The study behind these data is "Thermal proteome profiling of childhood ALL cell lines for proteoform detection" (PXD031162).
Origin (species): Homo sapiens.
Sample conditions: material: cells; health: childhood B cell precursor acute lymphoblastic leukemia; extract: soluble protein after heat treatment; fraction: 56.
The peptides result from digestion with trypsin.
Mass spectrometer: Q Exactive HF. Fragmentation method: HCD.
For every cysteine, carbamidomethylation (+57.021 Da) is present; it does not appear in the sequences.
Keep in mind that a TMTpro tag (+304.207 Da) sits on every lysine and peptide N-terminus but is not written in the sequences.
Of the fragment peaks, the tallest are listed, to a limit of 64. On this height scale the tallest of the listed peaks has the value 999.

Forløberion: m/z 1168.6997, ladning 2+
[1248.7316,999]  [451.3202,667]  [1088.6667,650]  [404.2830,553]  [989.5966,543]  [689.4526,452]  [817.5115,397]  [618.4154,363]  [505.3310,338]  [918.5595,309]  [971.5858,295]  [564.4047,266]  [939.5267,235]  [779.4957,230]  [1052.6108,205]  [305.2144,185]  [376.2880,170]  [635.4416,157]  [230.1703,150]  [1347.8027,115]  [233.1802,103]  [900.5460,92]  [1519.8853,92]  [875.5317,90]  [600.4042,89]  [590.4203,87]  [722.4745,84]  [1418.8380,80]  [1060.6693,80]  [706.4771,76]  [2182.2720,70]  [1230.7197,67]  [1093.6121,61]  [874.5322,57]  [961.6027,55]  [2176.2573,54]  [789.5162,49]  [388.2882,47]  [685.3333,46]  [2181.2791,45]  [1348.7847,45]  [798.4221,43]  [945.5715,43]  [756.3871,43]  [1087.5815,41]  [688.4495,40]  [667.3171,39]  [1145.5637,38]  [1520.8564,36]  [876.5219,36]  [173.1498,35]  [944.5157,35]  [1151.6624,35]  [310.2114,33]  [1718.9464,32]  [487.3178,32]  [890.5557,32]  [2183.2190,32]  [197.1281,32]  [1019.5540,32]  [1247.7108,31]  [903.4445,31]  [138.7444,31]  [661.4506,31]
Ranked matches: {"VTLAQTAVPVLCGSALK": "99%"}
Modified residues: only the fixed ones
Molecular formula: C92[13C]14H184N22[15N]4O29S
Precursor error: +2.3 ppm
Matched intensity: 84%
Backbone bonds with an ion: 15 of 16
Taxon: Homo sapiens
Fragment matches:
- 197.1281: VP internal
- 305.2144: intact tag
- 310.2114: PVL internal
- 376.2880: a1+
- 404.2830: b1+
- 451.3202: y1+
- 487.3178: b2-H2O+
- 505.3310: b2+
- 564.4047: y2+
- 590.4203: a3+
- 600.4042: b3-H2O+
- 618.4154: b3+
- 635.4416: y3+
- 689.4526: b4+
- 722.4745: y4+
- 779.4957: y5+
- 789.5162: a5+
- 817.5115: b5+
- 900.5460: b6-H2O+
- 918.5595: b6+
- 939.5267: y6+
- 961.6027: a7+
- 971.5858: b7-H2O+
- 989.5966: b7+
- 1052.6108: y7+
- 1060.6693: a8+
- 1088.6667: b8+
- 1230.7197: y9-H2O+
- 1248.7316: y9+
- 1347.8027: y10+
- 1418.8380: y11+
- 1519.8853: y12+